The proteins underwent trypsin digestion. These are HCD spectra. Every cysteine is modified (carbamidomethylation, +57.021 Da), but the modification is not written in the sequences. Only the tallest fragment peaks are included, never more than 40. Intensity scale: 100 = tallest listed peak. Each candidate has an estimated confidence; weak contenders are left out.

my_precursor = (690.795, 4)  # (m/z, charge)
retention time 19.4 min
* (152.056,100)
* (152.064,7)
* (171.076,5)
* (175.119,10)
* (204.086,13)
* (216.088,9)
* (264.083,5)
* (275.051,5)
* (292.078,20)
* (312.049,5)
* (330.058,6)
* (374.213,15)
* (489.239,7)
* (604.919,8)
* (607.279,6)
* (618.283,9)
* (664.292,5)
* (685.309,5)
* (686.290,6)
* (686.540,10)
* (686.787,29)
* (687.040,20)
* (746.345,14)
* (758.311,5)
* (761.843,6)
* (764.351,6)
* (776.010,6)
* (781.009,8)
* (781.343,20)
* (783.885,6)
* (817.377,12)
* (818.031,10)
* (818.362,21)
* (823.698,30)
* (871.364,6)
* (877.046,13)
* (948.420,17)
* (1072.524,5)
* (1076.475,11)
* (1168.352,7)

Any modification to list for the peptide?
No, nothing to report.

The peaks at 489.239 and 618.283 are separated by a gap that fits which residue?
Taking the difference yields 129.044, in agreement with glutamate (E), residue mass 129.043.

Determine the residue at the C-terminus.
R, arginine.

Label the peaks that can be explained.
ion	m/z
y1	175.12
a2	264.08
b2	292.08
y3	374.21
y4	489.24
b15+++	604.92
y5	618.28
y11++	664.29
precursor-H2O++++	686.29
precursor-NH3++++	686.54
precursor-NH3++++ M+1	686.79
precursor-NH3++++ M+2	687.04
y6	746.35
y13++	764.35
y20+++	781.01
y20+++ M+1	781.34
y7	817.38
y21+++	823.70
y22+++	877.05
y8	948.42
y9	1076.48

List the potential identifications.
MCQGNRDENQSINHQMAQEDAQR
How sure: confident, 99%